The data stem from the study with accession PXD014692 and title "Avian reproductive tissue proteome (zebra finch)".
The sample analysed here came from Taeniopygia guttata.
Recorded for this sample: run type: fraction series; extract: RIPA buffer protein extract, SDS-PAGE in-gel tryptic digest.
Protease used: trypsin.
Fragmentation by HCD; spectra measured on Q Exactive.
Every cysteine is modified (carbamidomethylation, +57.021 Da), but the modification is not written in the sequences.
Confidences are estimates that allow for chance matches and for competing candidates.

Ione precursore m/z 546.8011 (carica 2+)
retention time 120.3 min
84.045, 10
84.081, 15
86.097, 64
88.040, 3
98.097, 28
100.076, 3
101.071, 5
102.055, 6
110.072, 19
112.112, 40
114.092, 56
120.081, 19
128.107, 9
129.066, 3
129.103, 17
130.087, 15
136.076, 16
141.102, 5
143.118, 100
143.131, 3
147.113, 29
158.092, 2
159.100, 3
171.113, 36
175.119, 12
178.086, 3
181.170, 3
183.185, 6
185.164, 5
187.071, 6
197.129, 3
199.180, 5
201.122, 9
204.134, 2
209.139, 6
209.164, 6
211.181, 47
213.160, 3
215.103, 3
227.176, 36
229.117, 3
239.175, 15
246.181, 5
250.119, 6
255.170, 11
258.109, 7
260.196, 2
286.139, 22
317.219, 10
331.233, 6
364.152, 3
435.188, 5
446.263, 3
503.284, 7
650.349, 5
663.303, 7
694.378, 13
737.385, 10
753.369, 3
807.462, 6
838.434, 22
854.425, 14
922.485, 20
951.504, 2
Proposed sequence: AVDLFTDAIK 0.99
Modified residues: none; Elemental formula: C50H81N11O16; Theoretical neutral mass: 1091.5863 Da; Explained intensity: 44%; Bonds covered: 7 of 9; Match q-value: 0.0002; Protein match: ST13 Hsp70 interacting protein (ST13, H0ZIG5); Location: 131-140; Protein's organism: Taeniopygia guttata; Order not shown by the fragments: A1-V2, F5-T6
Fragment ions: 84.081 -> imm(K-NH3), 86.097 -> imm(L/I), 88.040 -> imm(D), 120.081 -> imm(F), 129.103 -> y1-H2O, 130.087 -> y1-NH3, 143.118 -> a2, 147.113 -> y1, 171.113 -> b2, 260.196 -> y2, 286.139 -> b3, 331.233 -> y3, 364.152 -> FTD internal, 435.188 -> FTDA internal, 446.263 -> y4, 694.378 -> y6, 807.462 -> y7, 922.485 -> y8